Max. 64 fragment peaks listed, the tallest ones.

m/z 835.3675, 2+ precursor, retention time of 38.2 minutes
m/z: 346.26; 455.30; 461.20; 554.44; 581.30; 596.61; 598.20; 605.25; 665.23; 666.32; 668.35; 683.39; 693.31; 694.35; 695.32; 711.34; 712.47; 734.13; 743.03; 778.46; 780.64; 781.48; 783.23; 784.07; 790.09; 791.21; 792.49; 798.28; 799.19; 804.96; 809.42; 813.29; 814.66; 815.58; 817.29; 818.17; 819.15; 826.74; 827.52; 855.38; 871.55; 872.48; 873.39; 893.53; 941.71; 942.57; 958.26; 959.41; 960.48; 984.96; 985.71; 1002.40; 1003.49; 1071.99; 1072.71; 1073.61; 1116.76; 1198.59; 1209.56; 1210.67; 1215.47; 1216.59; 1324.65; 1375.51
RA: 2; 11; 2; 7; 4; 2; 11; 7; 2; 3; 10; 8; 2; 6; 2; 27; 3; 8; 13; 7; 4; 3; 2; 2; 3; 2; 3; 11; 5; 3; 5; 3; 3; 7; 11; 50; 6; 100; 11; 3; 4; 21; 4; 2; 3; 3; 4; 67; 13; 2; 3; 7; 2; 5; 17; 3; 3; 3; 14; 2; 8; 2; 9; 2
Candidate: NAC[+57.0215]DHLSGFNVC[+57.0215]NR[+6.0201], very high, 99%
Modified residues: carbamidomethylation on C3, carbamidomethylation on C12 and a heavy SILAC label on R14
Molecular formula: C60[13C]6H102N24O23S2
Monoisotopic mass: 1668.7192 Da
Mass error: +0.7 ppm
Explained intensity: 73%
Bond coverage: 12 of 13
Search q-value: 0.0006
From protein: Splicing factor 3B subunit 6 (Sf3b6, P59708)
Location: 72-85
Protein's organism: Mus musculus
Observed mass: 1668.720 Da
Order not fixed by the main ion series: N13-R14
Ion assignments:
455.30,y3 +C[+57.0215]NR[+6.0201]
554.44,y4 +V
668.35,y5 +N
815.58,y6 +F
872.48,y7 +G
959.41,y8 +S
1072.71,y9 +L
1209.56,y10 +H
1324.65,y11 +D
743.03,y12²⁺ +C[+57.0215]
778.46,y13²⁺ +A
461.20,b4
598.20,b5 +H
711.34,b6 +L
798.28,b7 +S
1002.40,b9 +GF
1215.47,b11 +NV
1375.51,b12 +C[+57.0215]
734.13,y12-H2O²⁺
581.30,b5-NH3
693.31,b6-H2O
694.35,b6-NH3
1198.59,b11-NH3
683.39,a6
826.74,precursor-H2O²⁺
695.32,b6-NH3 isotope
712.47,b6 isotope
799.19,b7 isotope
873.39,y7 isotope
960.48,y8 isotope
1003.49,b9 isotope
1073.61,y9 isotope
1210.67,y10 isotope
1216.59,b11 isotope

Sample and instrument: Sampled organism(s): Mus musculus. Conditions of this sample: strain: TtT/GF; material: cultured cells; silac mix: vehicle (light) and TGFβ (heavy); fraction: fraction 14. Digestion: trypsin. Acquisition was done on LTQ Orbitrap. Fragment masses are of low resolution, good to about 0.5 m/z.